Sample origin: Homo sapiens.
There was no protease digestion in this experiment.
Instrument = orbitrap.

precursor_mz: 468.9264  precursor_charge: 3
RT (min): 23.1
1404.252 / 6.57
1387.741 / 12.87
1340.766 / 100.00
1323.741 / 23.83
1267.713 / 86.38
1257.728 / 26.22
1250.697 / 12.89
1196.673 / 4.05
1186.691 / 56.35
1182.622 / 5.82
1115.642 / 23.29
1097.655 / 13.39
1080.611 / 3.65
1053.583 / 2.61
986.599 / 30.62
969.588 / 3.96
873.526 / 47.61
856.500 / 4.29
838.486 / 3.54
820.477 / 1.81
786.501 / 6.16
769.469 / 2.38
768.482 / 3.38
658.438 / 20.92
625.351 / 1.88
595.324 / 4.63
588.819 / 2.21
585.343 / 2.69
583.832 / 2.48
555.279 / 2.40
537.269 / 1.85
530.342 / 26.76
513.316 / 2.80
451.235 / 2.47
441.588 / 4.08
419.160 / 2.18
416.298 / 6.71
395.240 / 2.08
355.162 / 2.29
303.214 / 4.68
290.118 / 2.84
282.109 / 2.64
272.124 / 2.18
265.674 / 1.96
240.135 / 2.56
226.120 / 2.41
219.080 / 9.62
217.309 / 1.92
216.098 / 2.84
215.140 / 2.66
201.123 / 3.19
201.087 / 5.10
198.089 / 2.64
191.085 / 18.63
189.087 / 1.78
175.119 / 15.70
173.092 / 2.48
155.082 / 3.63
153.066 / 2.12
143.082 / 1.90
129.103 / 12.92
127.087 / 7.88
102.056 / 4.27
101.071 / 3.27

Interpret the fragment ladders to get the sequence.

Given a precursor m/z of 468.9264 and a charge of 3+, the neutral mass equals 1403.757 Da.

y ions: C-terminus first, starting mass water plus a proton (19.018):
y1 175.119: +156.101 = R
y2 303.214: +128.095 = K
y3 416.298: +113.084 = L/I
y4 530.342: +114.044 = N
y5 658.438: +128.096 = K
y6 786.501: +128.063 = Q
y7 873.526: +87.025 = S
y ion 1186.691: +313.165 = a gap (residues unknown)
y ion 1257.728: +71.037 = A
From: last y ion; to: whole peptide (MH+); difference: 147.04 = M(+15.99)

b series (read from the N-terminus; start 1.007, a proton):
b2 219.080: +218.073 = possibly A + M(+15.99), or M + S (order not shown)
b3 290.118: +71.038 = A
b4 419.160: +129.042 = E

Given the precursor mass, the b ion at 419.160 and the y ion at 873.526 break bonds that are 113.09 apart: L/I

Match = M[+15.9949]AAEISQKNIKR, mass (calc.) = 1403.755 Da. The ladders do not distinguish L from I.

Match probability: 0.99
Identified fragments:
y(1) 175.119
y(2) 303.214
y(3) 416.298
y(4) 530.342
y(4)++ 265.674
y(5) 658.438
y(6) 786.501
y(7) 873.526
y(10) 1186.691
y(11) 1257.728
b(2) 219.080
b(3) 290.118
b(4) 419.160
y(4)-NH3 513.316
y(6)-NH3 769.469
y(7)-NH3 856.500
y(8)-NH3 969.588
b(2)-CH4SO 155.082
b(3)-CH4SO 226.120
b(4)-CH4SO 355.162
b(6)-CH4SO 555.279
a(2) 191.085
AA internal 143.082
AE-CO internal 173.092
SQ-H2O internal 198.089
AE internal 201.087
IS internal 201.123
SQ internal 216.098
AAE internal 272.124
imm Q 101.071
imm E 102.056